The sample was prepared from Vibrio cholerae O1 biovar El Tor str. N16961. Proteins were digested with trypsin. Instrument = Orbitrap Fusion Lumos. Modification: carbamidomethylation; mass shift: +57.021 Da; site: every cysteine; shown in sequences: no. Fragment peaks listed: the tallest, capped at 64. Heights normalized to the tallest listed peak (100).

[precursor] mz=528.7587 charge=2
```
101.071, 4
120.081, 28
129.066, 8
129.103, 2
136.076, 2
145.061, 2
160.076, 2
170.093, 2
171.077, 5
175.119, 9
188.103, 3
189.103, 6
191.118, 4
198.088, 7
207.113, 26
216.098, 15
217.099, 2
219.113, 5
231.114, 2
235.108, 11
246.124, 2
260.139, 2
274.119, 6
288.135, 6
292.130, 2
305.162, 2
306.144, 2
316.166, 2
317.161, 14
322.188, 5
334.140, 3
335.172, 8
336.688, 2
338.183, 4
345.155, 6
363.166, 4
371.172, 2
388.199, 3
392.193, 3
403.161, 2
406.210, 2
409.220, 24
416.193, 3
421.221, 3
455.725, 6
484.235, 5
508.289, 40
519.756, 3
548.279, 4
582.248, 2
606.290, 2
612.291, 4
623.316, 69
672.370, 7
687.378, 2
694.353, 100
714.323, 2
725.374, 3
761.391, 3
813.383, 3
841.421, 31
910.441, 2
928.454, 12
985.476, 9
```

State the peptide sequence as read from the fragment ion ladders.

The precursor has m/z 528.7587 and charge 2+, which gives a neutral mass of 1055.503 Da.

Start at 19.018 (water plus a proton) and follow the y series from the C-terminus:
y1 175.119: +156.101 = R
y2 322.188: +147.069 = F
y3 409.220: +87.032 = S
y4 508.289: +99.069 = V
y5 623.316: +115.027 = D
y6 694.353: +71.037 = A
y7 841.421: +147.068 = F
y8 928.454: +87.033 = S
y9 985.476: +57.022 = G
Gap between the last y ion and the whole peptide (MH+): 71.03 = A

Series: b; read from: N-terminus; start: a proton (1.007):
b 129.066: +128.059 = a gap, perhaps Q, or A + G
b 216.098: +87.032 = S
b 363.166: +147.068 = F

The peptide assignment is AGSFADVSFR, for which the calculated mass is 1055.504 Da.

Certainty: 99%
Assigned peaks:
| m/z | ion |
|---|---|
| 101.071 | a2 |
| 120.081 | Imm-F |
| 129.066 | b2 |
| 145.061 | GS internal |
| 175.119 | y1 |
| 188.103 | a3 |
| 191.118 | FA-28 internal |
| 198.088 | b3-18 |
| 207.113 | SF-28 internal |
| 216.098 | b3 |
| 217.099 | SF-18 internal |
| 219.113 | FA internal |
| 235.108 | SF internal |
| 274.119 | GSF-18 internal |
| 288.135 | SFA-18 internal |
| 292.130 | GSF internal |
| 305.162 | y2-17 |
| 306.144 | SFA internal |
| 322.188 | y2 |
| 334.140 | FAD internal |
| 335.172 | a4 |
| 345.155 | b4-18 |
| 363.166 | b4 |
| 392.193 | y3-17 |
| 409.220 | y3 |
| 416.193 | b5-18 |
| 455.725 | y8-18(2+) |
| 484.235 | y9-18(2+) |
| 508.289 | y4 |
| 519.756 | precursor-18(2+) |
| 606.290 | y5-17 |
| 623.316 | y5 |
| 694.353 | y6 |
| 841.421 | y7 |
| 910.441 | y8-18 |
| 928.454 | y8 |
| 985.476 | y9 |